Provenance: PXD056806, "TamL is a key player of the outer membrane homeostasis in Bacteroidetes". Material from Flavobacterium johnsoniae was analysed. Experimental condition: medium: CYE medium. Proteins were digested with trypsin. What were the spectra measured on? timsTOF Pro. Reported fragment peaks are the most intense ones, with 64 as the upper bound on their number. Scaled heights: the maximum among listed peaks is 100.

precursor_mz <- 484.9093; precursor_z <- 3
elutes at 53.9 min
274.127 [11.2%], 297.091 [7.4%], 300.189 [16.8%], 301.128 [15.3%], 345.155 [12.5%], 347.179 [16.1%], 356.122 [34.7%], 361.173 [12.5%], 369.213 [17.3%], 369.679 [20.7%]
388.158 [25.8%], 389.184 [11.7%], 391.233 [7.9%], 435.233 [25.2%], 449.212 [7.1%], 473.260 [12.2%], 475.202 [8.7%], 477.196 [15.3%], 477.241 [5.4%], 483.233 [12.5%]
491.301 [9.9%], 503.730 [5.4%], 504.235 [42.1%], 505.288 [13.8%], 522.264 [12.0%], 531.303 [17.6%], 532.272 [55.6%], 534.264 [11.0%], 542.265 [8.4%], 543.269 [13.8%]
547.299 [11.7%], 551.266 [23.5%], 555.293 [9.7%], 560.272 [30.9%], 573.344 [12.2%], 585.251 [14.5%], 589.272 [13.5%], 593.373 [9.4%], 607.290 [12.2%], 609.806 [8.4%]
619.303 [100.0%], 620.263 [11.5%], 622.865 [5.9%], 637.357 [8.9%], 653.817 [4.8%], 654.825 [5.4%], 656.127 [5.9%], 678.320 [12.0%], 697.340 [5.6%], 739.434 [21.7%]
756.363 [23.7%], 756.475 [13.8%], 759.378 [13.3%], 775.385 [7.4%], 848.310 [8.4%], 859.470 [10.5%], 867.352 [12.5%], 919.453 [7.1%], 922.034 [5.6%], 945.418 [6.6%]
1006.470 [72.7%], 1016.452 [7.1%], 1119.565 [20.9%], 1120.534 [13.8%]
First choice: FSVISYHSLEDR, probability 99%
Mods: none
Molecular formula: C65H97N17O21
Theoretical neutral mass: 1451.7045 Da
Precursor error: +1.1 ppm
Bonds covered: 6 of 11
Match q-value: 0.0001
Protein: Ribosomal RNA small subunit methyltransferase H (rsmH, A5FIX6)
Neutral mass: 1451.706 Da
Ions assigned: 532.272 = y4, 619.303 = y5 +S, 756.363 = y6 +H, 1006.470 = y8 +SY, 503.730 = y8 2+, 1119.565 = y9 +I, 560.272 = y9 2+, 609.806 = y10 2+ +V, 369.679 = y6-H2O 2+, 551.266 = y9-H2O 2+, 300.189 = internal-SVI, 388.158 = internal-SYH